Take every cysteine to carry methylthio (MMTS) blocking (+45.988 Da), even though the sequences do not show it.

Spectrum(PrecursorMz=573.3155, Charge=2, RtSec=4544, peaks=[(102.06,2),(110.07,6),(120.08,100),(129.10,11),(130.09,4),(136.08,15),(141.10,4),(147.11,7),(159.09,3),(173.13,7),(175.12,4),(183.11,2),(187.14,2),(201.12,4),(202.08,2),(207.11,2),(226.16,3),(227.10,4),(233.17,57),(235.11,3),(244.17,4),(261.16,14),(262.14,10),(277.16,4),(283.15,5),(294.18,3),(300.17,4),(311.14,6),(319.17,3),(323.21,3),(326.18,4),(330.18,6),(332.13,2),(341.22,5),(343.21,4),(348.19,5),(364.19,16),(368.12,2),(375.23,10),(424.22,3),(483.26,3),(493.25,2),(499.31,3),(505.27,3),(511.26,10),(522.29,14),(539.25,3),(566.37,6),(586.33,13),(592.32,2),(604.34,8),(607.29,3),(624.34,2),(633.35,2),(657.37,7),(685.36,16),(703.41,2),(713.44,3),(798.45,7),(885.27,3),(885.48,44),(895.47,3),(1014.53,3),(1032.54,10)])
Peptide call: LFSLYFIDK (prob. 99%)
Mods: none
Monoisotopic mass: 1144.6168 Da
Explained intensity: 75%
Bond coverage: 8 of 8
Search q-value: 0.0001
Protein's organism: Saccharomyces cerevisiae
Neutral mass: 1144.616 Da
Residues the ladder does not order: none
What each peak is:
120.08 → imm F
129.10 → y(1)-H2O
130.09 → y(1)-NH3
136.08 → imm Y
147.11 → y(1)
173.13 → internal-SL-CO
183.11 → internal-SL-H2O
201.12 → internal-SL
233.17 → a(2)
261.16 → b(2)
262.14 → y(2)
277.16 → internal-LY
283.15 → internal-YF-CO
311.14 → internal-YF
330.18 → b(3)-H2O
348.19 → b(3)
364.19 → internal-SLY
375.23 → y(3)
424.22 → internal-LYF
505.27 → y(4)-NH3
511.26 → internal-FSLY
522.29 → y(4)
539.25 → internal-YFID
624.34 → b(5)
685.36 → y(5)
798.45 → y(6)
885.48 → y(7)
1014.53 → y(8)-H2O
1032.54 → y(8)

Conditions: Organism of origin: Saccharomyces cerevisiae. Sample details: material: mitochondria; method: Orbitrap Exploris 480, DDA positive mode. Protein digestion was performed with trypsin.